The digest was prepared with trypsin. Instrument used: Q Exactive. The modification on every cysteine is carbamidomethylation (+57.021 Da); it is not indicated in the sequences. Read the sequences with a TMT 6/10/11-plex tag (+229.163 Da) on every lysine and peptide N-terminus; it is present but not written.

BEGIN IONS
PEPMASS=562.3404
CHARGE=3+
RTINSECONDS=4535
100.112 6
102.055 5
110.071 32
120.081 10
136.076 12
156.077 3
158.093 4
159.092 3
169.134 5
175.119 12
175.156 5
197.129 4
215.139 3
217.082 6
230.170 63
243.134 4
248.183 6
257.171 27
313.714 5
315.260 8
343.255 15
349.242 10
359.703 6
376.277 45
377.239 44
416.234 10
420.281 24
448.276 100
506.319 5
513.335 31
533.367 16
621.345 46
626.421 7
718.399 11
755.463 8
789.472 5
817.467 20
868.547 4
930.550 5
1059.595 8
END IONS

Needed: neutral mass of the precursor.
Neutral mass: 1683.999 Da; formula: (m/z − 1.00728) × 3.

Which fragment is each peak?
376.277 is y1, 513.335 is y2, 257.171 is y2(2+), 626.421 is y3, 313.714 is y3(2+), 755.463 is y4, 868.547 is y5, 343.255 is b1, 506.319 is b2, 621.345 is b3, 718.399 is b4, 817.467 is b5, 930.550 is b6, 1059.595 is b7, 315.260 is a1, 789.472 is a5, 169.134 is internal PV-CO, 197.129 is internal PV, 215.139 is internal LE-CO, 243.134 is internal LE, 102.055 is imm. E, 110.071 is imm. H, 136.076 is imm. Y, 230.170 is tag ion

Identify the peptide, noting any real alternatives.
{"LYDPVLEIHK": "very strong"}

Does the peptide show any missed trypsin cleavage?
The peptide contains none.

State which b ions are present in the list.
b1, b2, b3, b4, b5, b6 and b7.

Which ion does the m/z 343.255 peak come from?
The ion b1 gives the peak at m/z 343.255; it corresponds to the first residue (L), charge 1+.